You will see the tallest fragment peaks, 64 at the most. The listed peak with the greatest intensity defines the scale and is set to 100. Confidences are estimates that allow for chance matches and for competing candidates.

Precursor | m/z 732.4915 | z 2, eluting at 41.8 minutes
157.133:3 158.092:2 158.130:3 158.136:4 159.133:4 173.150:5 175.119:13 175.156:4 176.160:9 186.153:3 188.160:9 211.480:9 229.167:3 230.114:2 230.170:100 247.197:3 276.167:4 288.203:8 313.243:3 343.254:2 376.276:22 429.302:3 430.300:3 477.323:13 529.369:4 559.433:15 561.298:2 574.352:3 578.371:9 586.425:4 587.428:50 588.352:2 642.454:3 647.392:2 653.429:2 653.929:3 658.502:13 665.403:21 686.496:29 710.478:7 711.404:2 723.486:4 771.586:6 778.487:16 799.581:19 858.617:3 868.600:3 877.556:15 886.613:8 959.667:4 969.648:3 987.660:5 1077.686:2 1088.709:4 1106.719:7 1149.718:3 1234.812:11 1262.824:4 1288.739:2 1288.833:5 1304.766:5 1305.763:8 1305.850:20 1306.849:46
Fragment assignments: 230.17 (cleaved tag), 376.28 (y1), 477.32 (y2), 559.43 (a1), 578.37 (y3), 587.43 (b1), 647.39 (y4-H2O), 658.50 (a2), 665.40 (y4), 686.50 (b2), 723.49 (parent-H2O^2), 771.59 (a3), 778.49 (y5), 799.58 (b3), 858.62 (a4), 868.60 (b4-H2O), 877.56 (y6), 886.61 (b4), 959.67 (a5), 969.65 (b5-H2O), 987.66 (b5), 1088.71 (b6)
Rank 1: [TMT6plex]-K[TMT6plex]VISTTK[TMT6plex]
Est. probability: 99%
Modifications: a TMT 6/10/11-plex tag on the N-terminus, a TMT 6/10/11-plex tag on K1 and a TMT 6/10/11-plex tag on K7
Formula: C58[13C]12H125N12[15N]3O17
Monoisotopic mass: 1462.9691 Da
Bonds covered: 6 of 6
Observed mass: 1462.968 Da
Residues the ladder does not order: none

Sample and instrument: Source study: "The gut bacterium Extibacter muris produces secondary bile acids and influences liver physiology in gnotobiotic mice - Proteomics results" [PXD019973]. The sample under study is from Mus musculus. Mice were colonized from birth with the minimal microbiota Oligo-MM with or without Extibacter muris and fed a low-fat or high-fat diet for eight weeks. Liver proteomes were measured by TMT-labelled untargeted proteomics to assess the effect of E. muris colonization. Conditions of this sample: material: liver. The protease here was trypsin. Spectrometer: Q Exactive HF.